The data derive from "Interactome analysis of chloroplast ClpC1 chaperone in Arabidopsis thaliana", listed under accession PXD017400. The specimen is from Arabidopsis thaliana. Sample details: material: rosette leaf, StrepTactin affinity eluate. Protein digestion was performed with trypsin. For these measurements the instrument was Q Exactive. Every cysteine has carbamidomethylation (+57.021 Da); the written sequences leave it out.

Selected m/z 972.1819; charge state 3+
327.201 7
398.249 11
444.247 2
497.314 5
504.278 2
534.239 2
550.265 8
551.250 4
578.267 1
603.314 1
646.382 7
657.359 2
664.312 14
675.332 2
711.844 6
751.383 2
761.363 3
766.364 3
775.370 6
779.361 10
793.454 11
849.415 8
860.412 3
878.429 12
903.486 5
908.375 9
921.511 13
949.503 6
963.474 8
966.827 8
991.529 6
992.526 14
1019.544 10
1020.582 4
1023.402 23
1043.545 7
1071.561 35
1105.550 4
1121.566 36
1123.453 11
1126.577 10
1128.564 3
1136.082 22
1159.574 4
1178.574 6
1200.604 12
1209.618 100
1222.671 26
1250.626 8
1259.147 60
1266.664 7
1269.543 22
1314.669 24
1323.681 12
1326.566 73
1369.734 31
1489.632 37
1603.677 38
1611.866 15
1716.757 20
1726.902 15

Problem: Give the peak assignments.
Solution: 327.20 [int VVQ]; 497.31 [b5]; 603.31 [y11-NH3++]; 646.38 [y6]; 793.45 [y7]; 903.49 [y8-H2O]; 921.51 [y8]; 992.53 [y18++]; 1020.58 [y9]; 1071.56 [y20++]; 1126.58 [b21-NH3++]; 1136.08 [y21++]; 1200.60 [y22-H2O++]; 1209.62 [y22++]; 1222.67 [y11]; 1250.63 [y23-NH3++]; 1259.15 [y23++]; 1314.67 [y24-NH3++]; 1369.73 [y12]; 1611.87 [y14]; 1726.90 [y15]

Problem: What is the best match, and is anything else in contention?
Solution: AVVQVFEGTSGIDNKFTTVQFTGEVLK, 99%

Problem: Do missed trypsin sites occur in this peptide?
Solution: n = 1; after K15.

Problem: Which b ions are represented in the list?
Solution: b5.